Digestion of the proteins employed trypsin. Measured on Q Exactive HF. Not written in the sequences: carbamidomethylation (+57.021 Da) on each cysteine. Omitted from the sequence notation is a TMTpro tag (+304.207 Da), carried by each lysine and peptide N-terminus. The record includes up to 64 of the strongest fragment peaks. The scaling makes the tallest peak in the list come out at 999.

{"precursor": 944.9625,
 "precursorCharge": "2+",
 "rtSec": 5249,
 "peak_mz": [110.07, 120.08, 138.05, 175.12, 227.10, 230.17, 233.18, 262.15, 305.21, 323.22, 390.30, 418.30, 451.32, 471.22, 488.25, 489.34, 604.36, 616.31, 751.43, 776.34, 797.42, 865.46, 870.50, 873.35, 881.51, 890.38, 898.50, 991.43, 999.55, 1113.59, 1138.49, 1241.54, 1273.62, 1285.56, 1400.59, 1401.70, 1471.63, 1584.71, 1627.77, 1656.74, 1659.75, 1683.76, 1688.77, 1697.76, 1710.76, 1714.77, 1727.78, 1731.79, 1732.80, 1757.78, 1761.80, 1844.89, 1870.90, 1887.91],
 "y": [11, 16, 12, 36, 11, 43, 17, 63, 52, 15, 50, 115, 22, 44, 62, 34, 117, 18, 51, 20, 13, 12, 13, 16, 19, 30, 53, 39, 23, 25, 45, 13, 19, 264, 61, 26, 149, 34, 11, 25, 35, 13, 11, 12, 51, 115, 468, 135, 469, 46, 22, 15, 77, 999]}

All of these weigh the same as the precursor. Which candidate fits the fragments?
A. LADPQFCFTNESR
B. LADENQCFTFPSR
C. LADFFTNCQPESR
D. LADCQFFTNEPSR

Option C, LADFFTNCQPESR. b and y ion matches: 9 for A, 9 for B, 20 for C and 11 for D.

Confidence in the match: confident, 99%
Identified fragments: y1 at 175.12; y2 at 262.15; y4 at 488.25; y5 at 616.31; y6 at 776.34; y7 at 890.38; y8 at 991.43; y9 at 1138.49; y10 at 1285.56; y11 at 1400.59; y12 at 1471.63; b1 at 418.30; b2 at 489.34; b3 at 604.36; b4 at 751.43; b5 at 898.50; b6 at 999.55; b7 at 1113.59; b8 at 1273.62; b11 at 1627.77; y4-NH3 at 471.22; y7-NH3 at 873.35; a1 at 390.30; a5 at 870.50; imm(F) at 120.08; intact tag at 305.21